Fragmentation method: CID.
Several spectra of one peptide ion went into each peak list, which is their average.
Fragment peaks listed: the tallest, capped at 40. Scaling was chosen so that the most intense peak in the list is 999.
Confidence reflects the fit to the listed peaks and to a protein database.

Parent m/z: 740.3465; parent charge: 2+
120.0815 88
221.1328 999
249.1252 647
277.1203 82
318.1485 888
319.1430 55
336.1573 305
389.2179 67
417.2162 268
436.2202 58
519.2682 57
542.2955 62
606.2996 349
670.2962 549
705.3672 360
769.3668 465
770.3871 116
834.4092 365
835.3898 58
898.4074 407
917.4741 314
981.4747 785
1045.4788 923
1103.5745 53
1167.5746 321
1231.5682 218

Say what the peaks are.
- 436.2202: y4
- 670.2962: y6 +SM(ox)
- 769.3668: y7 +V
- 898.4074: y8 +E
- 1045.4788: y9 +F
- 1231.5682: y11 +SV
- 249.1252: b2 +TF
- 336.1573: b3 +S
- 519.2682: y5-CH4SO
- 606.2996: y6-CH4SO
- 705.3672: y7-CH4SO
- 834.4092: y8-CH4SO
- 981.4747: y9-CH4SO
- 1167.5746: y11-CH4SO
- 318.1485: b3-H2O
- 417.2162: b4-H2O
- 221.1328: a2
- 277.1203: internal-FE
- 120.0815: imm(F)

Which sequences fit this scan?
TFSVFEVSM(ox)M(ox)AAK
Assignment confidence: almost certain, 99%

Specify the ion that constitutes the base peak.
The signal at m/z 221.1328 is annotated a2: the first 2 residues (TF), charge 1+, minus CO.

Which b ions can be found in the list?
b2 and b3.